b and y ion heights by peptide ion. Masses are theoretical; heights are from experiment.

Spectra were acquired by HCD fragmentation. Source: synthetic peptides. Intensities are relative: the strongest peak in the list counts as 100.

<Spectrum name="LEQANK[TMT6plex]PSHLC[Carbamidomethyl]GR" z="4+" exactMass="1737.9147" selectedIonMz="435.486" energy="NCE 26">
<mz>175.12 243.13 321.66 365.18 371.19 392.17 395.22 413.70 433.24 456.92 499.60 505.26 542.62 592.33 642.31 649.35 684.87 729.35 826.40</mz>
<intensity>4.5 40.9 18.2 6.8 6.8 15.9 18.2 70.5 36.4 100.0 90.9 25.0 79.5 15.9 9.1 18.2 18.2 13.6 56.8</intensity>
<ann>"y1" "b2" "y5²⁺" "y6²⁺" "b3" "y3" "y8³⁺" "y7²⁺" "y9³⁺" "y10³⁺" "y11³⁺" "y4" "y12³⁺" "y8²⁺" "y5" "y9²⁺" "y10²⁺" "y6" "y7"</ann>
</Spectrum>

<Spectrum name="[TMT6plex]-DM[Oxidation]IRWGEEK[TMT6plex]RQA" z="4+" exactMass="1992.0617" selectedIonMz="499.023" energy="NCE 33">
<mz>218.11 345.20 366.24 381.21 430.76 463.59 492.23 501.29 502.76 523.79 540.63 550.30 567.28 592.66 605.32 616.83 631.81</mz>
<intensity>5.3 94.7 75.4 14.0 26.3 10.5 31.6 22.8 8.8 86.0 28.1 35.1 33.3 66.7 7.0 100.0 21.1</intensity>
<ann>"y2" "b1" "y4²⁺" "b4²⁺" "y5²⁺" "y9³⁺" "b2" "y10³⁺" "b6²⁺" "y7²⁺" "b9³⁺" "y11³⁺" "b7²⁺" "b10³⁺" "b3" "y8²⁺" "b8²⁺"</ann>
</Spectrum>

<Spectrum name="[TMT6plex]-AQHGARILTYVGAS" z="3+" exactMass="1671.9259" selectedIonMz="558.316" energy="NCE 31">
<mz>106.05 177.09 234.11 301.21 333.18 425.75 429.27 482.29 538.83 589.35 670.89 720.42 748.93 784.45</mz>
<intensity>11.0 9.0 3.0 1.0 2.0 2.0 2.0 1.0 5.0 32.0 100.0 40.0 100.0 13.0</intensity>
<ann>"y1" "y2" "y3" "b1" "y4" "b6²⁺" "b2" "b7²⁺" "b8²⁺" "b9²⁺" "b10²⁺" "b11²⁺" "b12²⁺" "b13²⁺"</ann>
</Spectrum>

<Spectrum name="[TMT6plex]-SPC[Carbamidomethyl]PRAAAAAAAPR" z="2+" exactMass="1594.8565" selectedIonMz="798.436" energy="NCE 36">
<mz>175.12 272.17 317.20 343.21 414.25 511.80 556.30 574.29 591.82 627.33 640.34 662.85 698.39 711.38 769.43 827.44 1022.59 1182.62 1253.66 1279.67 1324.70</mz>
<intensity>45.0 48.0 66.0 15.0 7.0 23.0 10.0 17.0 36.0 86.0 64.0 100.0 13.0 13.0 38.0 13.0 12.0 14.0 25.0 8.0 65.0</intensity>
<ann>"y1" "y2" "b1" "y3" "y4" "y11²⁺" "b9²⁺" "b3" "b10²⁺" "b11²⁺" "y13²⁺" "b12²⁺" "y8" "b13²⁺" "y9" "b5" "y11" "y12" "b11" "y13" "b12"</ann>
</Spectrum>

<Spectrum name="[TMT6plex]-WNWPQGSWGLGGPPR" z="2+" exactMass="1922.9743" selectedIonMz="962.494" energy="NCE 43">
<mz>175.12 272.17 369.22 416.25 426.25 483.27 530.29 596.35 653.37 716.37 813.42 839.45 926.48 941.48 983.51 998.50 1085.54 1111.56 1208.62 1394.70 1508.74</mz>
<intensity>23.0 8.0 25.0 86.0 15.0 14.0 100.0 5.0 11.0 21.0 1.0 5.0 4.0 3.0 8.0 2.0 2.0 3.0 19.0 2.0 1.0</intensity>
<ann>"y1" "y2" "y3" "b1" "y4" "y5" "b2" "y6" "y7" "b3" "b4" "y8" "y9" "b5" "y10" "b6" "b7" "y11" "y12" "y13" "y14"</ann>
</Spectrum>

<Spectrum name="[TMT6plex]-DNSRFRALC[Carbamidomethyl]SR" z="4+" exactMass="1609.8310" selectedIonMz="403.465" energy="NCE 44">
<mz>175.12 211.59 262.15 268.14 335.85 345.20 351.69 359.53 381.71 384.87 397.23 422.18 422.89 425.22 455.24 459.24 503.28 535.27 546.27 606.30 702.37 849.44</mz>
<intensity>56.0 1.0 46.0 1.0 11.0 100.0 28.0 2.0 9.0 1.0 2.0 73.0 9.0 12.0 30.0 26.0 3.0 22.0 19.0 27.0 1.0 3.0</intensity>
<ann>"y1" "y3²⁺" "y2" "y4²⁺" "b6³⁺" "b1" "b4²⁺" "b7³⁺" "y6²⁺" "y9³⁺" "b8³⁺" "y3" "y10³⁺" "b5²⁺" "y7²⁺" "b2" "b6²⁺" "y4" "b3" "y5" "b4" "b5"</ann>
</Spectrum>

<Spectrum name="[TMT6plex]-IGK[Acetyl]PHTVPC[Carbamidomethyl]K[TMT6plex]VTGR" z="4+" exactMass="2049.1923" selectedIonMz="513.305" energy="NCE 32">
<mz>175.12 285.69 343.25 349.54 400.28 402.75 453.27 461.93 502.81 523.80 540.32 569.99 570.38 573.34 607.03 623.86 626.03 692.39 740.92 1046.60</mz>
<intensity>3.0 3.0 1.0 1.0 1.0 23.0 22.0 2.0 20.0 100.0 4.0 3.0 19.0 32.0 1.0 47.0 6.0 8.0 6.0 2.0</intensity>
<ann>"y1" "b3²⁺" "b1" "y7³⁺" "b2" "b5²⁺" "b6²⁺" "y10³⁺" "b7²⁺" "y7²⁺" "b10³⁺" "y13³⁺" "b3" "y8²⁺" "b12³⁺" "y9²⁺" "b13³⁺" "y10²⁺" "y11²⁺" "y7"</ann>
</Spectrum>

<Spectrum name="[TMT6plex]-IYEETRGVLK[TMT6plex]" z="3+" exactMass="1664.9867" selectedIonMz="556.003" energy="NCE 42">
<mz>343.25 376.28 401.28 451.80 489.36 506.32 511.28 516.32 539.79 580.85 588.43 635.36 645.45 645.87 662.38 764.40 865.45 1323.75</mz>
<intensity>58.0 78.0 6.0 100.0 75.0 34.0 9.0 19.0 6.0 5.0 13.0 50.0 54.0 4.0 28.0 43.0 8.0 1.0</intensity>
<ann>"b1" "y1" "y5²⁺" "y6²⁺" "y2" "b2" "b6²⁺" "y7²⁺" "b7²⁺" "y8²⁺" "y3" "b3" "y4" "b9²⁺" "y9²⁺" "b4" "b5" "y9"</ann>
</Spectrum>

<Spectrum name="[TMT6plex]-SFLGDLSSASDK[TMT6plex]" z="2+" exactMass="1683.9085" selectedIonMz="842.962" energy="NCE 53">
<mz>317.20 376.28 464.27 491.30 577.35 634.38 749.40</mz>
<intensity>100.0 23.0 27.0 2.0 6.0 3.0 16.0</intensity>
<ann>"b1" "y1" "b2" "y2" "b3" "b4" "b5"</ann>
</Spectrum>